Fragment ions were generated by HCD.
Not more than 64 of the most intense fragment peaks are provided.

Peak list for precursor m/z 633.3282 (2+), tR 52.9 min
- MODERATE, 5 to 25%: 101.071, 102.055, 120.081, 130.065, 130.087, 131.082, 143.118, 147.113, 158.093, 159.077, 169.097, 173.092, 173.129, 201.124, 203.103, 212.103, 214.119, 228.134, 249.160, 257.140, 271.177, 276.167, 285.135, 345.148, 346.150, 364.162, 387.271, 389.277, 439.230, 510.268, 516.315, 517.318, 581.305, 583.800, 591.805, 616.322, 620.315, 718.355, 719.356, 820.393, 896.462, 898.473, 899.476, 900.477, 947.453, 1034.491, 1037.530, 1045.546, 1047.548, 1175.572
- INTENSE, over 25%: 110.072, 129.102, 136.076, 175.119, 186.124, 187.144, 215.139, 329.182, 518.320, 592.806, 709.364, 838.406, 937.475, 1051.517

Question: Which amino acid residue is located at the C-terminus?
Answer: Arginine, R.

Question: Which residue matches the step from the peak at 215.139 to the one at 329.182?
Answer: They sit 114.043 apart, and that matches asparagine (N) (residue mass 114.043).

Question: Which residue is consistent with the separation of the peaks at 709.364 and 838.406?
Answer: A residue mass of 129.043, that of glutamate (E), matches the observed gap of 129.042.

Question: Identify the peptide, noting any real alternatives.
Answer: TLNVEQAAYTR
Match probability: 0.99

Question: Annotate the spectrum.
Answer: 175.119 y1 +R, 276.167 y2 +T, 439.230 y3 +Y, 510.268 y4 +A, 581.305 y5 +A, 709.364 y6 +Q, 838.406 y7 +E, 937.475 y8 +V, 1051.517 y9 +N, 215.139 b2 +TL, 329.182 b3 +N, 158.093 y1-NH3, 820.393 y7-H2O, 1034.491 y9-NH3, 187.144 a2, 186.124 int. NV-CO, 214.119 int. NV, 228.134 int. LN, 101.071 imm Q, 102.055 imm E, 136.076 imm Y

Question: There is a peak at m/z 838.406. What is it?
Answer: The ion observed at m/z 838.406 is y7. It represents the last 7 residues (EQAAYTR), charge 1+.

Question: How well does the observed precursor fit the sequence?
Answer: The mass error is +0.5 ppm, as the calculated m/z is 633.3279.

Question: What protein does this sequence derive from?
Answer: Unconventional myosin-If (MYO1F, O00160), residues 340 to 350.

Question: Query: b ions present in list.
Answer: b2 and b3.